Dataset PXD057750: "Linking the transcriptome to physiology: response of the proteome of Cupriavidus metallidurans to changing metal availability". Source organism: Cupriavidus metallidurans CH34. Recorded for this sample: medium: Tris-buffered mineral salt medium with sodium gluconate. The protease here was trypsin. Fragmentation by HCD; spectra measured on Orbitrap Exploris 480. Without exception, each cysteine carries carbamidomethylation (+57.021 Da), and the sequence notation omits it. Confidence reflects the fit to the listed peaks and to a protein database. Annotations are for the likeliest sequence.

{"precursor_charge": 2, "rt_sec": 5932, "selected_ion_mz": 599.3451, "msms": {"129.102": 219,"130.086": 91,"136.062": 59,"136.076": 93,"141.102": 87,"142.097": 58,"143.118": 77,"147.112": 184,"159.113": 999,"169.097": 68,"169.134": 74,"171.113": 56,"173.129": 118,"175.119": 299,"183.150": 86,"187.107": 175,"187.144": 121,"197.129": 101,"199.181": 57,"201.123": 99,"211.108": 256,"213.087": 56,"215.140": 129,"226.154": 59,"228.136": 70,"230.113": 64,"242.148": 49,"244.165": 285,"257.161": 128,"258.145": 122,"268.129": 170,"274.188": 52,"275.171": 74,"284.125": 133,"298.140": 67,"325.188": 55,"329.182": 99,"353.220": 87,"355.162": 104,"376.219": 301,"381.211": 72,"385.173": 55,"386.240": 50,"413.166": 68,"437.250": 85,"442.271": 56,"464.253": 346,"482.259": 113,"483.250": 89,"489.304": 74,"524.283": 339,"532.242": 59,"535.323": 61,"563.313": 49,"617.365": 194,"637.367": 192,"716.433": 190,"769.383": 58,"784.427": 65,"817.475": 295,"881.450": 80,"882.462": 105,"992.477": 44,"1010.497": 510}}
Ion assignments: y1-H2O (129.102) | y1-NH3 (130.086) | y1 (147.112) | b2 (211.108) | y2-H2O (257.161) | y2-NH3 (258.145) | b3 (268.129) | y2 (275.171) | internal-TVQ (329.182) | a4 (353.220) | y3 (376.219) | b4 (381.211) | b5-H2O (464.253) | b5 (482.259) | y4 (489.304) | b6-H2O (563.313) | y5 (617.365) | y6 (716.433) | y7 (817.475)
Peptide matches: {"LN(-nh3)GLTVQITQK": "70%", "something else": "30%"}
Observed mass: 1196.676 Da